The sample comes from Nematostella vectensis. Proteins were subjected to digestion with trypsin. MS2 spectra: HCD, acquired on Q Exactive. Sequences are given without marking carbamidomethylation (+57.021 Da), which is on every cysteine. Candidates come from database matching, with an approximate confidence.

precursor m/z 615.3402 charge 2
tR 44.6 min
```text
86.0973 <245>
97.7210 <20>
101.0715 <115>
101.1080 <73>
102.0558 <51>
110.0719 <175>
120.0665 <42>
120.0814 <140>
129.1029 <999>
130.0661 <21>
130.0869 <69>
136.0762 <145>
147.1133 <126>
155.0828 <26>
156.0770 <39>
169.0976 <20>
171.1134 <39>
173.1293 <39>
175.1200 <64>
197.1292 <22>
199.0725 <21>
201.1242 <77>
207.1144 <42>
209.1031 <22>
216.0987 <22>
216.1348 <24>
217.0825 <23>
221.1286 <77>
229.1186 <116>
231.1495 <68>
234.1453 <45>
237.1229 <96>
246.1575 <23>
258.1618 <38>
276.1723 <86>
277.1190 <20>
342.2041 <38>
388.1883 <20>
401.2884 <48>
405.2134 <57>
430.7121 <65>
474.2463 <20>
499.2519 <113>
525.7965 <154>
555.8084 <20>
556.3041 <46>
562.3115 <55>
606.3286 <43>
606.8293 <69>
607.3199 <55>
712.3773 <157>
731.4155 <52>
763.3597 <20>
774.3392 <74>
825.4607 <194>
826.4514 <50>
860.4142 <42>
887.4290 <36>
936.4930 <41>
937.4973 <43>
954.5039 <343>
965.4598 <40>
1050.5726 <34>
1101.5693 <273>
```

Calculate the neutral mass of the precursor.
1228.666 Da, i.e. (m/z − 1.00728) × 2.

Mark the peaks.
y1 +T (120.0665); y5 (499.2519); y7 +GR (712.3773); y8 +L (825.4607); y9 +E (954.5039); y10 +F (1101.5693); b2 +KF (276.1723); b3 +E (405.2134); b6 +LGR (731.4155); b10 2+ (555.8084); y1-H2O (102.0558); y2-H2O (216.0987); y2-NH3 (217.0825); y9-H2O (936.4930); b2-H2O (258.1618); b3-NH3 (388.1883); a1 (101.1080); prec-H2O 2+ (606.3286); prec-NH3 2+ (606.8293); Imm-L/I (86.0973); Imm-F (120.0814); y9-H2O 13C (937.4973)

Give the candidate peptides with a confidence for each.
1) KFELGRPPANT, probability 99%

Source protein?
40S ribosomal protein S8 (NEMVEDRAFT_v1g195152, A7T0C1), residues 26 to 36.

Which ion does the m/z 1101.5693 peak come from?
The ion observed at m/z 1101.5693 is y10. It represents the last 10 residues (FELGRPPANT), charge 1+.